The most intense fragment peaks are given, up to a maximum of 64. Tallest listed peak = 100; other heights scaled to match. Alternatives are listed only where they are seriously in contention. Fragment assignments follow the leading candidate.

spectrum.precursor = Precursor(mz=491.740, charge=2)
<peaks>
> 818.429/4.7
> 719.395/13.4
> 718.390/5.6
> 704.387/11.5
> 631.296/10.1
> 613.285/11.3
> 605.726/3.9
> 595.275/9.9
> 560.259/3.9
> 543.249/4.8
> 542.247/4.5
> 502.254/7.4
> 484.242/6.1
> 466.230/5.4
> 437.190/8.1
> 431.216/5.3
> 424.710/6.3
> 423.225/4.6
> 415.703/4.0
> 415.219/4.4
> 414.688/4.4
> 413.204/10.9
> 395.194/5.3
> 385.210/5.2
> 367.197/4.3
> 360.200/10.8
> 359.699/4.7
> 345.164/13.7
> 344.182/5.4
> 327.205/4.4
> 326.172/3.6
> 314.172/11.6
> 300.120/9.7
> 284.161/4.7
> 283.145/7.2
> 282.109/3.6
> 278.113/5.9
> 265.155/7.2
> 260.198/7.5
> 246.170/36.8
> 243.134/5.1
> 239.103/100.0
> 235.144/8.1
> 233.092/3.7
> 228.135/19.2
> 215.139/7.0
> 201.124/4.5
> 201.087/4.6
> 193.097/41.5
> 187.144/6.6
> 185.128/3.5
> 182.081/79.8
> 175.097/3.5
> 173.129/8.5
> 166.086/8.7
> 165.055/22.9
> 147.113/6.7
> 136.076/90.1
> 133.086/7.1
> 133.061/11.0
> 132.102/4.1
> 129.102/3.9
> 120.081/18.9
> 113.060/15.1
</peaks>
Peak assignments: y1 182.081 | y2 239.103 | y4 423.225 | b4 431.216 | b5 560.259 | b6 631.296 | b3-H2O 300.120 | b4-H2O 413.204 | b5-H2O 542.247 | b6-H2O 613.285 | AI internal 185.128 | TL-CO internal 187.144 | EA internal 201.087 | TL internal 215.139 | LE internal 243.134 | LEA internal 314.172 | TLE-H2O internal 326.172 | TLE internal 344.182 | TLEA internal 415.219 | imm. Y 136.076
Shortlist:
1. ESTLEAIGY | 0.99
Modified residues: none
Elemental formula: C43H67N9O17
Explained intensity: 49%
Cleavages seen: 5 of 8
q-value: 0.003
Species: Mus musculus
Observed mass: 981.465 Da
Order taken from the database: E1-L4

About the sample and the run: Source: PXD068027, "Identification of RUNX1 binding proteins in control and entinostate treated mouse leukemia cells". The biological material was derived from Mus musculus. The study asks which proteins bind the transcription factor RUNX1 in mouse leukemia cells and whether the interactions depend on HDAC1. Mouse CM+ (Cbfb-MYH11) leukemia cells were treated with the HDAC inhibitor entinostat or DMSO for 24 h, and nuclear lysates were immunoprecipitated with anti-RUNX1 antibody for label-free proteomics (four control and five treated replicates). Sample details: strain: CM+ leukemia cells (Cbfb+/56M, Mx1-Cre+), mixed C57BL/6;129S background; material: leukemia cells, nuclear lysate; health: acute myeloid leukemia; treatment: vehicle (DMSO); time: 24 h; extract: anti-RUNX1 immunoprecipitation. The digesting enzyme was trypsin. The peptide ions were fragmented by HCD; the mass spectrometer was Orbitrap Fusion Lumos.